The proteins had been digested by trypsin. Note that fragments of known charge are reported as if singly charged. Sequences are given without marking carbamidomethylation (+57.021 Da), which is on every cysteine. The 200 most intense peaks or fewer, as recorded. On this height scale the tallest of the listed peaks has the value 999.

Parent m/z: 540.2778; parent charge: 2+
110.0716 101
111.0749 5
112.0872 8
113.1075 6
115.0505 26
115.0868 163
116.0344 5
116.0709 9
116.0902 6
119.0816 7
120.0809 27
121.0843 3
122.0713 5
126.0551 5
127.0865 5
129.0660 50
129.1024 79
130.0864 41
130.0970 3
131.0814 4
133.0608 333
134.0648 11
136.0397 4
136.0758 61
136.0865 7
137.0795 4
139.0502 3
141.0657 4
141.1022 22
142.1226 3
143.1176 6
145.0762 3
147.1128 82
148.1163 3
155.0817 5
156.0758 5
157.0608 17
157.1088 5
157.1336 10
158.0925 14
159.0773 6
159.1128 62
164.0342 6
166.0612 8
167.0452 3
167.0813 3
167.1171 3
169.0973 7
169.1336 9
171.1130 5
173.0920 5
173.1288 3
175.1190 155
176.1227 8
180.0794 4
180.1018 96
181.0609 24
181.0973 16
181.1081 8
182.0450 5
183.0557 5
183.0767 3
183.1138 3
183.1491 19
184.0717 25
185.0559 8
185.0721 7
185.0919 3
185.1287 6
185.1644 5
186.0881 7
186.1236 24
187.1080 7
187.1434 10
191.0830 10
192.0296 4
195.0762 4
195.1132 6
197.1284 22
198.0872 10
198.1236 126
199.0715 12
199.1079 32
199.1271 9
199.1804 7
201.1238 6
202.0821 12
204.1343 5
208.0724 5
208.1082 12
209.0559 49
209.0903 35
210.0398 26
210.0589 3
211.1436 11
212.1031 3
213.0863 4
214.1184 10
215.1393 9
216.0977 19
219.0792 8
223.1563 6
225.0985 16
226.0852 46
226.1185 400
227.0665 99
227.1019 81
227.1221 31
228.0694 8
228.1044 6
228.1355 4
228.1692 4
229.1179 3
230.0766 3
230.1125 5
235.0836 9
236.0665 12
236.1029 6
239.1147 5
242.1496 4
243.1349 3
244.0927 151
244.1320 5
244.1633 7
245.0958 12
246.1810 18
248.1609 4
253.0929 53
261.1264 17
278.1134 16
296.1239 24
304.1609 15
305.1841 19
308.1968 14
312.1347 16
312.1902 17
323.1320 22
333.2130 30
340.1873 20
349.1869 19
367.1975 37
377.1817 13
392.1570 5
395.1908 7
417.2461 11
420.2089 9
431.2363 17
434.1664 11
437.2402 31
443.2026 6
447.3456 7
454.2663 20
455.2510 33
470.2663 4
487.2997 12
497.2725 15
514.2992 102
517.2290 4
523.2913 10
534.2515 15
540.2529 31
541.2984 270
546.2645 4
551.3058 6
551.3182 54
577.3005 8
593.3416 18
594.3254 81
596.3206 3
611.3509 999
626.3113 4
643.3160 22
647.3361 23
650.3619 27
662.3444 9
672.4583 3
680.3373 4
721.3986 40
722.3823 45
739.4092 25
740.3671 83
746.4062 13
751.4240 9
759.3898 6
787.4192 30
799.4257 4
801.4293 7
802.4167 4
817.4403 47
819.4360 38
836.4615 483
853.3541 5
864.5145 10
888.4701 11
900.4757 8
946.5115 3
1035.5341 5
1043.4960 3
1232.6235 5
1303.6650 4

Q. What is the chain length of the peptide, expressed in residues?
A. It has 9 residues.

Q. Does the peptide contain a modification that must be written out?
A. No, nothing to report.

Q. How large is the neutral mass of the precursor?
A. Neutral mass: 1078.541 Da; formula: (m/z − 1.00728) × 2.

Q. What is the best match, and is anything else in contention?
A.
  DQPQPPLER, confident, 99%

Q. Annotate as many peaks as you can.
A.
- 611.3509: y5
- 836.4615: y7
- 226.1185: internal QP
- 175.1190: y1
- 244.0927: b2
- 198.1236: internal QP-CO
- 514.2992: y4
- 227.0665: b2-NH3
- 594.3254: y5-NH3
- 226.0852: b2-H2O
- 722.3823: y6-NH3
- 721.3986: y6-H2O
- 819.4360: y7-NH3
- 437.2402: internal PPLE
- 227.1221: internal QP 13C
- 739.4092: y6
- 323.1320: b3-H2O
- 340.1873: internal PLE
- 183.1491: internal PL-CO
- 216.0977: a2
- 593.3416: y5-H2O
- 304.1609: y2
- 497.2725: y4-NH3
- 158.0925: y1-NH3
- 308.1968: internal PPL
- 245.0958: b2 13C
- 417.2461: y3
- 211.1436: internal PL
- 199.1271: internal QP-CO 13C
- 215.1393: internal LE-CO
- 228.0694: b2-NH3 13C
- 176.1227: y1 13C
- 112.0872: imm R-NH3
- 195.1132: internal PP
- 157.1088: y1-H2O
- 946.5115: y8-H2O
- 243.1349: internal LE
- 167.1171: internal PP-CO

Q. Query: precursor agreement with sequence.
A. The calculated m/z is 540.2776, so the error is +0.3 ppm.